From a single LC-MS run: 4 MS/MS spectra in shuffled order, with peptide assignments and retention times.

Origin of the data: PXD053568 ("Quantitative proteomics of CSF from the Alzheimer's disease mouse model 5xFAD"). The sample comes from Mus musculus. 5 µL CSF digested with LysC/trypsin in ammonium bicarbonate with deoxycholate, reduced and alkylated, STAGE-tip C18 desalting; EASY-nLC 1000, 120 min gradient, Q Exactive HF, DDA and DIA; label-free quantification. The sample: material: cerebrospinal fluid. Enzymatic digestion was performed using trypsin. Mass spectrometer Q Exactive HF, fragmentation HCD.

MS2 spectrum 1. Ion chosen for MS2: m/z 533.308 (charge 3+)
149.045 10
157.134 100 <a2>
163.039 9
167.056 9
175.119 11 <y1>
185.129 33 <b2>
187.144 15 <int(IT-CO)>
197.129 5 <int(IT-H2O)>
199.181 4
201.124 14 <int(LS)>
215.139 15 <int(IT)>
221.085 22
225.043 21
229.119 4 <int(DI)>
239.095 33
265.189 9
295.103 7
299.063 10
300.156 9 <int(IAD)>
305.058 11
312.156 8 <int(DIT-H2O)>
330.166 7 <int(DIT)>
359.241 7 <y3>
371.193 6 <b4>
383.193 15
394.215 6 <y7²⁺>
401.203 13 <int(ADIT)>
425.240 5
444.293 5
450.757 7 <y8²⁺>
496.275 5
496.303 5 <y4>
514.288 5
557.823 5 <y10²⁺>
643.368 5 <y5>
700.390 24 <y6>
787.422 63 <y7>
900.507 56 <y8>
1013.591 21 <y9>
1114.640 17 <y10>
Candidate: AIADITLLSGFHALR
Chance of being right: 99%
RT (min): 103.0

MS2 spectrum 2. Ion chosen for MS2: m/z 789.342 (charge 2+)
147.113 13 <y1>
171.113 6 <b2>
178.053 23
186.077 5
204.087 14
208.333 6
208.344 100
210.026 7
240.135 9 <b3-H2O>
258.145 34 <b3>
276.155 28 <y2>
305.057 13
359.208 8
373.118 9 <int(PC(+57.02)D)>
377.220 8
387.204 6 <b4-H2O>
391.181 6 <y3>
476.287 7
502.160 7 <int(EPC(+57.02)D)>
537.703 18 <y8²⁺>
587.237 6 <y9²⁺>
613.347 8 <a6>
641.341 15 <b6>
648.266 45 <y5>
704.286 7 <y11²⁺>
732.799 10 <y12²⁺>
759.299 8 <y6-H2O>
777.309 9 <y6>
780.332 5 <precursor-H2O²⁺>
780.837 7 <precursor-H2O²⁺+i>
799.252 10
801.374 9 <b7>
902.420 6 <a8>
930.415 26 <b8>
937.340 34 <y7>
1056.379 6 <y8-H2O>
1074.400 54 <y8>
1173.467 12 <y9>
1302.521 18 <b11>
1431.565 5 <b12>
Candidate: LGSFVHC(+57.02)EPC(+57.02)DEK
Chance of being right: 99%
RT (min): 39.7

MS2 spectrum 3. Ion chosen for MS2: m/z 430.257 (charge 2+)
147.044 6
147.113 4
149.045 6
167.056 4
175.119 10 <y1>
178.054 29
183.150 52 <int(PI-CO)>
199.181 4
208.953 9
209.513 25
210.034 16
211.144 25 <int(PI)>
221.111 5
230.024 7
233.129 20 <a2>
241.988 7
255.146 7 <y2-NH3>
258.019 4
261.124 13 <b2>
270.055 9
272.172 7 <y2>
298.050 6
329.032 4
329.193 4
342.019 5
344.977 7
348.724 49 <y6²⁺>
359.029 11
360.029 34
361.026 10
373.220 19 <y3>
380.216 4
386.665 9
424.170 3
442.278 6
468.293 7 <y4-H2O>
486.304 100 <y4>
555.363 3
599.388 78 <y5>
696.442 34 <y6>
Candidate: YPIITPR
Chance of being right: 99%
RT (min): 53.1

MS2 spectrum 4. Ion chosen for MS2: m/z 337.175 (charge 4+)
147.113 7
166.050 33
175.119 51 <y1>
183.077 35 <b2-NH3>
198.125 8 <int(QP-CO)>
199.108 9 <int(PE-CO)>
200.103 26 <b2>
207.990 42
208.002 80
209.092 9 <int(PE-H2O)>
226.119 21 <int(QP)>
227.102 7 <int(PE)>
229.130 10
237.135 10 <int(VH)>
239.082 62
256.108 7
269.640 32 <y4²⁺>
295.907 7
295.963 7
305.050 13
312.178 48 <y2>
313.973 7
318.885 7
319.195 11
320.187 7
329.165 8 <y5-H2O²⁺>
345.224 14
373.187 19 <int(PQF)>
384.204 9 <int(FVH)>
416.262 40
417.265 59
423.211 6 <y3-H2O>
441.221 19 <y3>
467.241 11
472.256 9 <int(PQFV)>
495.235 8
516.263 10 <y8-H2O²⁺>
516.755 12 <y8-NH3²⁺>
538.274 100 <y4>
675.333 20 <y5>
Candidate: AQPQFVHPEHR
Chance of being right: 99%
RT (min): 24.5